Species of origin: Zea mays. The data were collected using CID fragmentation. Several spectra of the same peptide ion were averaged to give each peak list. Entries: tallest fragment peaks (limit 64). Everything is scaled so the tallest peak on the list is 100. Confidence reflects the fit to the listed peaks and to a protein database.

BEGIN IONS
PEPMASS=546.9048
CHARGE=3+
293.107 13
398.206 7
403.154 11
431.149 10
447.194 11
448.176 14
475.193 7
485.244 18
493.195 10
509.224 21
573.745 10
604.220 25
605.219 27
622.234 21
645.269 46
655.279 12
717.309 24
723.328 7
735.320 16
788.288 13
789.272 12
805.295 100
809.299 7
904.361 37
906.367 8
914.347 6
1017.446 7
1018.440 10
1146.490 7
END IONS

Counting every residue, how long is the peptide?
It contains 14 residues.

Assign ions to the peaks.
293.107 = YE internal, 398.206 = y4, 403.154 = y7++, 475.193 = b4-H2O, 485.244 = y5, 493.195 = b4, 509.224 = y9++, 573.745 = y10++, 604.220 = b5-H2O, 605.219 = b5-NH3, 622.234 = b5, 645.269 = y6, 655.279 = y11++, 717.309 = b6-H2O, 735.320 = b6, 805.295 = y7, 904.361 = y8, 1017.446 = y9, 1146.490 = y10

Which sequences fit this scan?
1) QSNYELVC[Carbamidomethyl]C[Carbamidomethyl]SGHGK, 99%

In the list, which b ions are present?
b4, b5 and b6.